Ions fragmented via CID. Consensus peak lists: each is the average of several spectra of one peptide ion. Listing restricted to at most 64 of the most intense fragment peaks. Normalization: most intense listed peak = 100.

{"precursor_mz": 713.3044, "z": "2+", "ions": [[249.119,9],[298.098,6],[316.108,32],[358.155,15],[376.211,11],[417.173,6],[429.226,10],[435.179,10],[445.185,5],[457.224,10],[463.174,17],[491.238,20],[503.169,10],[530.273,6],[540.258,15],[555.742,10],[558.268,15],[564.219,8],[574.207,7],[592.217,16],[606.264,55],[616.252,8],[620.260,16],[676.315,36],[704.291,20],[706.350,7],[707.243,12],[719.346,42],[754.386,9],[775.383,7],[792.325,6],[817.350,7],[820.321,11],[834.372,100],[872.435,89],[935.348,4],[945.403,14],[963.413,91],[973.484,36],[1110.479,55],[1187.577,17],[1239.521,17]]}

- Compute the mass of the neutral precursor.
  Neutral mass: 1424.594 Da; formula: (m/z − 1.00728) × 2.

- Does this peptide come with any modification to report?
  Negative.

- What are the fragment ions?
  {"y3 +TQK": 376.211, "y4 +D": 491.238, "y5 +D": 606.264, "y6 +L": 719.346, "y7 +D": 834.372, "y8 +E": 963.413, "y9 +F": 1110.479, "y9 2+": 555.742, "y10 +E": 1239.521, "y10 2+": 620.260, "b3 +GEE": 316.108, "b4 +F": 463.174, "b5 +E": 592.217, "b6 +D": 707.243, "b7 +L": 820.321, "b8 +D": 935.348, "y7-NH3": 817.350, "y8-H2O": 945.403, "b3-H2O": 298.098, "b5-H2O": 574.207, "a4": 435.179, "a5": 564.219, "a7": 792.325, "precursor-H2O 2+": 704.291, "int. EDL": 358.155, "int. LDDT": 445.185}

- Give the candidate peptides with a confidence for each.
  GEEFEDLDDTQK (almost certain)